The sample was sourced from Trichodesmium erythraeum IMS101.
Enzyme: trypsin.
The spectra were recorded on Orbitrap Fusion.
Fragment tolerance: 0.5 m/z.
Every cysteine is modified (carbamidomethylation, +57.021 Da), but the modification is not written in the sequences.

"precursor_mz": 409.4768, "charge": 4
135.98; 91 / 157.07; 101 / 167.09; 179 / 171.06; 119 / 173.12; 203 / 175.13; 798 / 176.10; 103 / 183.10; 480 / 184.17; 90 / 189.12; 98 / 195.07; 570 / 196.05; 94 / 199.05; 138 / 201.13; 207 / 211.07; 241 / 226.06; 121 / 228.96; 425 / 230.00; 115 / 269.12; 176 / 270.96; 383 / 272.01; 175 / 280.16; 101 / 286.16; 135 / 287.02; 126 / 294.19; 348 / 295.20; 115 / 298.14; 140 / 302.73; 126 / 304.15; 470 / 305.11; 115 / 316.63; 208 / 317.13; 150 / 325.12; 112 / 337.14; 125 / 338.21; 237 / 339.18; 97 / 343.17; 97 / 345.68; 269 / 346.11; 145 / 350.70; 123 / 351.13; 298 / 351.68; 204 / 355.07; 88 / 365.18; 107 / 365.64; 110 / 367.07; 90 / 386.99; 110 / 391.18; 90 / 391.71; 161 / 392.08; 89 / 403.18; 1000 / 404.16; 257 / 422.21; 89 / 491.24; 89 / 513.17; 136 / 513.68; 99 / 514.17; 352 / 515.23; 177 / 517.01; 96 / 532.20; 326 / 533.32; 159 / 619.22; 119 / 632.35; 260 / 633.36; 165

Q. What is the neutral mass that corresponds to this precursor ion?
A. 1633.878 Da, from (m/z − 1.00728) × 4.

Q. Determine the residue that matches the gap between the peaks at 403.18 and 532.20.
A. Delta = 129.02; match: glutamate (E) (residue mass 129.04).

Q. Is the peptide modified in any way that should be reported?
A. No modification to report.

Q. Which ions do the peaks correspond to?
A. 175.13 -> y1+; 304.15 -> y2+; 403.18 -> y3+; 532.20 -> y4+; 619.22 -> y5+; 195.07 -> b2+; 294.19 -> b3+; 422.21 -> b4+; 632.35 -> b6+; 365.18 -> b7++; 157.07 -> y1-H2O+; 286.16 -> y2-H2O+; 167.09 -> a2+; 404.16 -> y3+ isotope

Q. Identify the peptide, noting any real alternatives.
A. GHVKPLPLSSSEVER 99%

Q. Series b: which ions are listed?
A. b2, b3, b4, b6 and b7.

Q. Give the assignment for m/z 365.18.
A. Peak m/z 365.18 -> b7++: the first 7 residues (GHVKPLP), charge 2+.

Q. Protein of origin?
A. Transcription termination/antitermination protein NusG (nusG, Q119S5), residues 140 to 154.